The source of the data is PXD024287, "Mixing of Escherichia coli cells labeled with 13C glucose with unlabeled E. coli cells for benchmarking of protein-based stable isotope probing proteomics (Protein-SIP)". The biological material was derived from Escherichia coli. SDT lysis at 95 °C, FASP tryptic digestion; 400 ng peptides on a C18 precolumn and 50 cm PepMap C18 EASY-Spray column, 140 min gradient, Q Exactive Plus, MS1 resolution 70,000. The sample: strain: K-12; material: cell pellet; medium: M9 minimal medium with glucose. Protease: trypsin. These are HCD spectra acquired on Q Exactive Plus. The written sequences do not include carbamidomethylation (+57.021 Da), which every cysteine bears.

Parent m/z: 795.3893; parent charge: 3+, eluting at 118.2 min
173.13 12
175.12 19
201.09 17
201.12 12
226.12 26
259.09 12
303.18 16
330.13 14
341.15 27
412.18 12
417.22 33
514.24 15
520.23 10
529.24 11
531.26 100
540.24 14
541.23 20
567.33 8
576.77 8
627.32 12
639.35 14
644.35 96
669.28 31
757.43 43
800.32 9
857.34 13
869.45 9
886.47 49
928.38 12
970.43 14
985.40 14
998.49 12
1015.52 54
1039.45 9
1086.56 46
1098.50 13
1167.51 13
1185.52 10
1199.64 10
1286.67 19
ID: GAPQDAEQMGISLAEELLNNGAR
P(correct): 98%
Mass error: +1.0 ppm
Matched intensity: 89%
Bonds covered: 16 of 22
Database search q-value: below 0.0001
Neutral mass: 2383.146 Da
Explained peaks:
internal IS-28	173.13
y1	175.12
internal AE	201.09
internal IS	201.12
b3	226.12
internal EE	259.09
y3	303.18
internal AEE	330.13
internal PQD	341.15
internal APQD	412.18
y4	417.22
y5-17	514.24
y5	531.26
b6	540.24
internal PQDAE	541.23
y6-17	627.32
y6	644.35
b7	669.28
y7	757.43
y8-17	869.45
y8	886.47
b9	928.38
b10	985.40
y9-17	998.49
y9	1015.52
y10	1086.56
b11	1098.50
b12-18	1167.51
b12	1185.52
y11	1199.64
y12	1286.67